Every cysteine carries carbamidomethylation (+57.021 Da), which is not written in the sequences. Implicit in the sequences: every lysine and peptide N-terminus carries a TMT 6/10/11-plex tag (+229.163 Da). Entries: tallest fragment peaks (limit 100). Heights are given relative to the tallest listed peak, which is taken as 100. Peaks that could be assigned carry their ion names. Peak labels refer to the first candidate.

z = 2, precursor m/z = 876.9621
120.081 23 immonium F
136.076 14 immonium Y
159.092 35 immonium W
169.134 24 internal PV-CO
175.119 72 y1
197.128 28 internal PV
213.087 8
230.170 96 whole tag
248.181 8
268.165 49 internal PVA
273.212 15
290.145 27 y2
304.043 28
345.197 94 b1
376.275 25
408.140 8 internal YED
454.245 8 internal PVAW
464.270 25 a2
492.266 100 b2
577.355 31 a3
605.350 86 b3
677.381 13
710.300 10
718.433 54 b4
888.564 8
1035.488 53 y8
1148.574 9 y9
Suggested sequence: DFLIPVAWYEDR - high
Modifications: only the fixed ones
Monoisotopic mass: 1751.9086 Da
Explained intensity: 88%
Cleavages seen: 6 of 11
From protein: Homogentisate 1,2-dioxygenase (Hgd, O09173)
Protein positions: 226-237
Order not fixed by the main ion series: P5-E10

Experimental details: The specimen is from Mus musculus. Mice were colonized from birth with the minimal microbiota Oligo-MM with or without Extibacter muris and fed a low-fat or high-fat diet for eight weeks. Liver proteomes were measured by TMT-labelled untargeted proteomics to assess the effect of E. muris colonization. Proteins were digested with trypsin. What were the spectra measured on? Q Exactive HF.